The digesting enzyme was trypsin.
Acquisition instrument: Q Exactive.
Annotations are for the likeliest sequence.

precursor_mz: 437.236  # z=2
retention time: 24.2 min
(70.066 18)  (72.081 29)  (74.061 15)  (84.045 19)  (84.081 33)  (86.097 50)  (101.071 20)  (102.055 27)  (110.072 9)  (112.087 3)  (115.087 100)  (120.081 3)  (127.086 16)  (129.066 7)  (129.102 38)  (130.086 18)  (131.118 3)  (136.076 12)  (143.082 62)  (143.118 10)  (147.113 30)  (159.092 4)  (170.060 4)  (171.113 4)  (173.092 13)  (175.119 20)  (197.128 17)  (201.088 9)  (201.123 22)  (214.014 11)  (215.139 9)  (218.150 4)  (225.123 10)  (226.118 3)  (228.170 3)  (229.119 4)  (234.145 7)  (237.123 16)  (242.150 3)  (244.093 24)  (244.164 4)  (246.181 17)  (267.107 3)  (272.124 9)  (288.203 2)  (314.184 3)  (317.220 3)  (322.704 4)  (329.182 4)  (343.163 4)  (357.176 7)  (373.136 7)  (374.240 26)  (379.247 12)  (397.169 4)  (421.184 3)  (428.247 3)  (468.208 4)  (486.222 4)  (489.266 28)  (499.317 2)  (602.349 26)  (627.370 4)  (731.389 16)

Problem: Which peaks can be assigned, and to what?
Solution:
* 72.081 = imm V
* 84.045 = imm E-18
* 84.081 = imm K-17
* 86.097 = imm L/I
* 101.071 = internal GA-28
* 102.055 = imm E
* 115.087 = a2
* 129.066 = internal GA
* 129.102 = y1-18
* 130.086 = y1-17
* 143.082 = b2
* 143.118 = internal AV-28
* 147.113 = y1
* 171.113 = internal AV
* 173.092 = internal AE-28
* 201.088 = internal AE
* 201.123 = internal ID-28
* 228.170 = y2-18
* 229.119 = internal ID
* 244.093 = internal DGA
* 246.181 = y2
* 272.124 = b3
* 317.220 = y3
* 343.163 = internal DGAV
* 357.176 = internal IDGA
* 374.240 = y4
* 489.266 = y5
* 602.349 = y6
* 731.389 = y7

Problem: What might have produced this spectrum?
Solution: AAEIDGAVK (confidence 0.99)

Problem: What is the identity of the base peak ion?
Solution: m/z 115.087 represents a2, namely the first 2 residues (AA), charge 1+, minus CO.